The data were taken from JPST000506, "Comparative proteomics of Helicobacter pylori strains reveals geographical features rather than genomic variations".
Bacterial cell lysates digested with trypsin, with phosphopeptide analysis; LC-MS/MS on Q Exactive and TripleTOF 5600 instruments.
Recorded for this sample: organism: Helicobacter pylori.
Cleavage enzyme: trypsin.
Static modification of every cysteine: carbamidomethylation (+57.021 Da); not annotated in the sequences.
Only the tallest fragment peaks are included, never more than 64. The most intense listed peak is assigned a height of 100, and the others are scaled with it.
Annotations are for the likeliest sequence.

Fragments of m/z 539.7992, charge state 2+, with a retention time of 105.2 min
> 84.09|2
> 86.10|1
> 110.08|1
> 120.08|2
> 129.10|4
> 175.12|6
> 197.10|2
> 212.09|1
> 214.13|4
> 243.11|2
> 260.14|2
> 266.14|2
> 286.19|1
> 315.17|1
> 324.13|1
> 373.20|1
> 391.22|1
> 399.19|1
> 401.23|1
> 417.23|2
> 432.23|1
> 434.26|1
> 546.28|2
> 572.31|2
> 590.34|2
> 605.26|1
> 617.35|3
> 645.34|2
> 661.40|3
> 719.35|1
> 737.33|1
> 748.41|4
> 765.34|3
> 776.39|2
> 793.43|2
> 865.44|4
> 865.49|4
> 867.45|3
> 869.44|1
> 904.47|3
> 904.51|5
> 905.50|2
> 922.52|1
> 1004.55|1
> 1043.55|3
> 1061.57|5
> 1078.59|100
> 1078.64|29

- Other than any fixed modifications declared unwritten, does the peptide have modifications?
  No, there is none to report.

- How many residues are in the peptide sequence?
  Length: 10 residues.

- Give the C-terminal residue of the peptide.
  Residue: arginine (R).

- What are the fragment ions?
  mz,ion
175.12,y1+
434.26,y3+
590.34,y5+
661.40,y6+
865.49,y8+
214.13,b2+
546.28,b6+
645.34,b7+
776.39,b8+
904.47,b9+
286.19,y2-NH3+
417.23,y3-NH3+
1004.55,y9-NH3+
197.10,b2-NH3+
617.35,a7+
1078.59,p+

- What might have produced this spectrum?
  GRGFAGVMKR
Conf.: 99%

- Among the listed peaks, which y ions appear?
  y1, y3, y5, y6 and y8.

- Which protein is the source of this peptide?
  Large ribosomal subunit protein uL3 (rplC, P56031, Helicobacter pylori), residues 102 to 111.

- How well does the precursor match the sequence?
  The calculated value is m/z 539.8006, and the resulting error is -2.5 ppm.

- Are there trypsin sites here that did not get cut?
  Total missed: 2 (after R2 and K9).